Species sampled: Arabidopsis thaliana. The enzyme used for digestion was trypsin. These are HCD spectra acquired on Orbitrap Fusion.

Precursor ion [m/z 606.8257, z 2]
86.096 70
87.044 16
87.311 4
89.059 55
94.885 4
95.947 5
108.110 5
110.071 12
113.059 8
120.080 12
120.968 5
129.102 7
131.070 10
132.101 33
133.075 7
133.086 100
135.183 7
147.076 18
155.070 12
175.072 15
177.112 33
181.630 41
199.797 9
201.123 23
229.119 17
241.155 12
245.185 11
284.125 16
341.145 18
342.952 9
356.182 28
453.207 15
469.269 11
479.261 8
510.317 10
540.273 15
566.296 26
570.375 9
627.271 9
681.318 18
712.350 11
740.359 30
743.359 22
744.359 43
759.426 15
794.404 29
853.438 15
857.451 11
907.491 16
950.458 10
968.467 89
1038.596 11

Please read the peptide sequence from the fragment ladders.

The 2+ precursor ion, m/z 606.8257, has neutral mass 1211.637 Da.

b series | from N-terminus | start H+ (1.007):
b2 175.072: +174.065 = a gap that fits A + C, or S + S (order open)
b? 627.271: +452.199 = residues left unassigned
b? 740.359: +113.088 = L/I
b? 853.438: +113.079 = L/I
b? 968.467: +115.029 = D
MH+ - H2O - last b ion: 226.17 = a gap consistent with L/I + L/I

Result: <174.065><452.199>LLD<226.17>, incomplete where a mass is shown. L is written for L/I.

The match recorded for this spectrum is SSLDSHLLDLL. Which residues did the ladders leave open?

174.065 Da is SS, whose residues add up to 174.064.
452.199 Da is LDSH, whose residues add up to 452.202.
226.17 Da is LL, whose residues add up to 226.168.
Calculated mass 1211.640 Da; observed 1211.637 Da.

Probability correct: 99%
Explained peaks: 86.096 is immonium L/I; 110.071 is immonium H; 132.101 is y1+; 147.076 is a2+; 175.072 is b2+; 245.185 is y2+; 453.207 is int(LDSH); 479.261 is int(HLLD); 627.271 is b6+; 740.359 is b7+; 853.438 is b8+; 907.491 is y8-H2O+; 950.458 is b9-H2O+; 968.467 is b9+